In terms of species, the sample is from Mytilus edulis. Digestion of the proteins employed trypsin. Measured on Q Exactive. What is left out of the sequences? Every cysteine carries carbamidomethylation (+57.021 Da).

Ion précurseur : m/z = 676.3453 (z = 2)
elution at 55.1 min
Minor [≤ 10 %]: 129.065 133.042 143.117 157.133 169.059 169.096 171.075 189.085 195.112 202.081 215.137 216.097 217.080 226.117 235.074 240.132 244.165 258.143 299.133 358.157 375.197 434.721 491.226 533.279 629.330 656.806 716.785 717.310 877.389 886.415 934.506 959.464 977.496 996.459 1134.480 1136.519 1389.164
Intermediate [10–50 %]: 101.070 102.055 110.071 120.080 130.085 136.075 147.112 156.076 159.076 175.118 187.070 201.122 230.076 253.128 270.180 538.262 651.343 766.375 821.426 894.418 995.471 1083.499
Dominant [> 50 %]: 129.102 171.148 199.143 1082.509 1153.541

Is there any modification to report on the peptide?
No modifications to list.

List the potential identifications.
VVASTQDIYAER
Probability: 0.99

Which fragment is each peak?
a2 = 171.15, y10 = 1153.54, b2 = 199.14, y9 = 1082.51, Imm-Y = 136.08, y1 = 175.12, y5 = 651.34, y6 = 766.38, y4 = 538.26, y8 = 995.47, y7 = 894.42, Imm-E = 102.06, Imm-Q = 101.07, b3 = 270.18, int. AS = 159.08, int. ST-H2O = 171.08, b9 = 977.50, int. VAS-H2O = 240.13, y10-NH3 = 1136.52, y3 = 375.20, int. VAS = 258.14, int. ST = 189.09

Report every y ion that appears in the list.
y1, y3, y4, y5, y6, y7, y8, y9 and y10.